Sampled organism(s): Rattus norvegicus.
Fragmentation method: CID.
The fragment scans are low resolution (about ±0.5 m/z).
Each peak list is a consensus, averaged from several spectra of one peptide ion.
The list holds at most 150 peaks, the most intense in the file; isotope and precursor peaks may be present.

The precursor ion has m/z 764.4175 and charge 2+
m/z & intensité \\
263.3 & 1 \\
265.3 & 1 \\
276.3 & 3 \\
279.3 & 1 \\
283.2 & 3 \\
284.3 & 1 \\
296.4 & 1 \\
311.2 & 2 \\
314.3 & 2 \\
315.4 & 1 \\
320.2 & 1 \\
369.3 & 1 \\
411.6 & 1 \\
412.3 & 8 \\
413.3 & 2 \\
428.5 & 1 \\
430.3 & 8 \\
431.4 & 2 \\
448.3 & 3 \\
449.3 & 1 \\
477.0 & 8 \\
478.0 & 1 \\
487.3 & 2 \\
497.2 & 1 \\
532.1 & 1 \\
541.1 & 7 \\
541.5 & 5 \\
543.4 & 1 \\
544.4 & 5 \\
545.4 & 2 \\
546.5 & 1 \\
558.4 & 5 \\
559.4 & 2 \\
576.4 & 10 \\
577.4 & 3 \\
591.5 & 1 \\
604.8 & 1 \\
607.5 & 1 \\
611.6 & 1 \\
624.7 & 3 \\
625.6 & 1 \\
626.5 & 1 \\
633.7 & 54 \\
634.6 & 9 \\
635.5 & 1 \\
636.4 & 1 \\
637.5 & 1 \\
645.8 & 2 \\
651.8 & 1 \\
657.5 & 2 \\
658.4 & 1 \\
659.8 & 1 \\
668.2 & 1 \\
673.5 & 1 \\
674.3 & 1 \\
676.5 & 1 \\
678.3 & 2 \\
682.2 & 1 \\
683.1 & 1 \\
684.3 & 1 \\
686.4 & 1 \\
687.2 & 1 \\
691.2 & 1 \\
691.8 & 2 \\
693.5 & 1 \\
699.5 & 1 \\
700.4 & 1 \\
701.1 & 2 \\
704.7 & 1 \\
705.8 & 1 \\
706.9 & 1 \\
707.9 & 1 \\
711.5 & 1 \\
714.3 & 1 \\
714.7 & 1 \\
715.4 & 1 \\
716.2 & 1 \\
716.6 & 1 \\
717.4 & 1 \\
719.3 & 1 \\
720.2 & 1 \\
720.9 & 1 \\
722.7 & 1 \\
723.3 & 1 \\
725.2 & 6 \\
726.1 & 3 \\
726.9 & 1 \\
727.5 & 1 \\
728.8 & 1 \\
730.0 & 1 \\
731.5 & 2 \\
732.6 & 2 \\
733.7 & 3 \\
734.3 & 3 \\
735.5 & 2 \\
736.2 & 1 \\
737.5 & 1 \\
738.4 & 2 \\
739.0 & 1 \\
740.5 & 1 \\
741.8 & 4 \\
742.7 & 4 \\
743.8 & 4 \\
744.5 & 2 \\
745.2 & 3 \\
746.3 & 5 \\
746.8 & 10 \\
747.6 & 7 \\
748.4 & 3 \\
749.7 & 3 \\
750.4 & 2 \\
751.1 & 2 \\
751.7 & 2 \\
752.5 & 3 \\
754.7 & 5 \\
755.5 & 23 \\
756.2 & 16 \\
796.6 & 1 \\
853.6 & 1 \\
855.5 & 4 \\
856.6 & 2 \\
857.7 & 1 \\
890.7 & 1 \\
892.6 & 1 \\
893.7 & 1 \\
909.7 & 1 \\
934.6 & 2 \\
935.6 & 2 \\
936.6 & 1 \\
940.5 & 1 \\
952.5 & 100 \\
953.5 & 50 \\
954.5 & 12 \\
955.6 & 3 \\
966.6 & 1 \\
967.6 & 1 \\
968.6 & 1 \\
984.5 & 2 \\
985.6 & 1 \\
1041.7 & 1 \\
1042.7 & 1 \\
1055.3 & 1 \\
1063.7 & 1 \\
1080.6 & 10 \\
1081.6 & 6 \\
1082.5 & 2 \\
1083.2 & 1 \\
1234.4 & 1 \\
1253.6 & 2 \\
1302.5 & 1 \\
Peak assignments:
276.3,y2 +TR
544.4,y5 +GPN
855.5,y8 +PTL
952.5,y9 +P
477.0,y9++
1080.6,y10 +K
633.7,y12++ +GK
448.3,b4
576.4,b5 +K
934.6,y9-H2O
935.6,y9-NH3
430.3,b4-H2O
558.4,b5-H2O
752.5,b7-H2O
755.5,prec-H2O++
756.2,prec-NH3++
431.4,b4-H2O iso1
449.3,b4 iso1
545.4,y5 iso1
577.4,b5 iso1
856.6,y8 iso1
936.6,y9-NH3 iso1
953.5,y9 iso1
1081.6,y10 iso1
Suggested sequence: FDGKKPPTLGPNTR [secure]
Intensity explained: 60%
Bond coverage: 6 of 13
Source protein: UDP-glucuronosyltransferase 2B15 (Ugt2b15, P36511)
Residues: 340-353
Taxon: Rattus norvegicus
Residues whose order the peaks leave open: F1-D2, G3-K4, P7-L9, G10-N12, T13-R14